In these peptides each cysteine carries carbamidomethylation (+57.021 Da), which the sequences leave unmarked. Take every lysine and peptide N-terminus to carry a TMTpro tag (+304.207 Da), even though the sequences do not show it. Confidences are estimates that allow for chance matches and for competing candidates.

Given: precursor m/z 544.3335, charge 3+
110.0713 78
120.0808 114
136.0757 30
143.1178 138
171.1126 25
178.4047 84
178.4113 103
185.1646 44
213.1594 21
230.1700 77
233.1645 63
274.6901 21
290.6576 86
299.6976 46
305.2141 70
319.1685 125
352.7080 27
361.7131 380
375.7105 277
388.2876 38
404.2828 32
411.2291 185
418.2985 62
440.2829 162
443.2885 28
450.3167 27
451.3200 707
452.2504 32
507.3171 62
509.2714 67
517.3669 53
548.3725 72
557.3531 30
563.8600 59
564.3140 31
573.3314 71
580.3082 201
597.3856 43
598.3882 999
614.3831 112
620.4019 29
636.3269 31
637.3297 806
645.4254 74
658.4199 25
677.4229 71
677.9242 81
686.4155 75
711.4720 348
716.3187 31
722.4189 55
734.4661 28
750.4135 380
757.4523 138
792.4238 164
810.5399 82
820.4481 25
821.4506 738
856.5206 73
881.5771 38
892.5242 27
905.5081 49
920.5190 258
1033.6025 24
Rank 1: M(+15.99)GAGIAVLFK 99%
Modifications: oxidation on M1; Molecular formula: C63[13C]14H129N13[15N]4O18S; Calculated monoisotopic mass: 1629.9773 Da; Error: +0.8 ppm; Bonds covered: 9 of 9; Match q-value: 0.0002; From protein: ADP-ribose glycohydrolase OARD1 (OARD1, Q9Y530); Position in protein: 40-49; Precursor neutral mass: 1629.979 Da; Order not shown by the fragments: none
Ions assigned:
120.0808 imm F
143.1178 int(GI-CO)
171.1126 int(GI)
185.1646 int(VL-CO)
213.1594 int(VL)
299.6976 y2^2
305.2141 whole tag
451.3200 y1
452.2504 b1
509.2714 b2
573.3314 b4-CH4SO
580.3082 b3
598.3882 y2
637.3297 b4
686.4155 b5-CH4SO
711.4720 y3
722.4189 a5
750.4135 b5
757.4523 b6-CH4SO
810.5399 y4
821.4506 b6
856.5206 b7-CH4SO
881.5771 y5
892.5242 a7
920.5190 b7
1033.6025 b8

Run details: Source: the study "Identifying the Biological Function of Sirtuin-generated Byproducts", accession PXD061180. The sample derives from Homo sapiens. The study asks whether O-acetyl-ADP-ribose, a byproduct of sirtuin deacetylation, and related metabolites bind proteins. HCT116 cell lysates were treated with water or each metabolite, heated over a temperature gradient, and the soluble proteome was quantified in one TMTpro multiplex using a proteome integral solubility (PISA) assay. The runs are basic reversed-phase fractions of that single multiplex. Sample conditions: strain: HCT116; material: cell lysate; extract: soluble fraction after 48-58 °C heat gradient; multiplexed treatments: water control, O-acetyl-ADP-ribose, ADP-ribose, nicotinamide, NAD, AMP (1 mM each). Proteins were proteolysed with trypsin. Measured on Orbitrap Fusion Lumos (HCD).